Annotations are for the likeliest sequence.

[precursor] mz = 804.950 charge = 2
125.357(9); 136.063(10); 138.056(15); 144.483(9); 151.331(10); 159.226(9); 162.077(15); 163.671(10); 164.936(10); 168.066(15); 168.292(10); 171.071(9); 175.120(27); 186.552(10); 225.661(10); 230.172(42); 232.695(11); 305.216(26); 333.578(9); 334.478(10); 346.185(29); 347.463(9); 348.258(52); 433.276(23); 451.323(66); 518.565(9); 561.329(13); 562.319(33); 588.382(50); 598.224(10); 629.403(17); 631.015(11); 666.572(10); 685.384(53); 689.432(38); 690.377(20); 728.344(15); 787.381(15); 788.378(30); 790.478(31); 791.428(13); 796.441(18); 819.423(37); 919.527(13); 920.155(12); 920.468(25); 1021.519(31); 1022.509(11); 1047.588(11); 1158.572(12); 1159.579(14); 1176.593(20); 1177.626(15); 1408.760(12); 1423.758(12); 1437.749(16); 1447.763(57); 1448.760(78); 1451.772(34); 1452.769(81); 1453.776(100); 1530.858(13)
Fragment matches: 451.323 y1; 588.382 y2; 689.432 y3; 819.423 b4; 562.319 b2; 1021.519 b6; 790.478 y4; 305.216 whole tag; 920.468 b5; 433.276 b1; 690.377 b3; 796.441 prec-NH3++; 1159.579 b7 M+1; 919.527 y5; 791.428 a4; 1158.572 b7; 1047.588 y6
Rank 1: [+304.2071]-QEQETTHK[+304.2071] (confidence 0.99)
Mods: a TMTpro tag on the N-terminus and a TMTpro tag on K8
Formula: C56[13C]14H115N15[15N]4O23
Explained intensity: 32%
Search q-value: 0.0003
Organism: Mus musculus
Order taken from the database: none

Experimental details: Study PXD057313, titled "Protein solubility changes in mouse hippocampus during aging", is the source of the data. Organism: Mus musculus. The sample: run type: fraction series; material: hippocampus; fraction: 27. Enzymatic digestion was performed using trypsin. Fragmentation was carried out by HCD, with Orbitrap Exploris 480 as the instrument.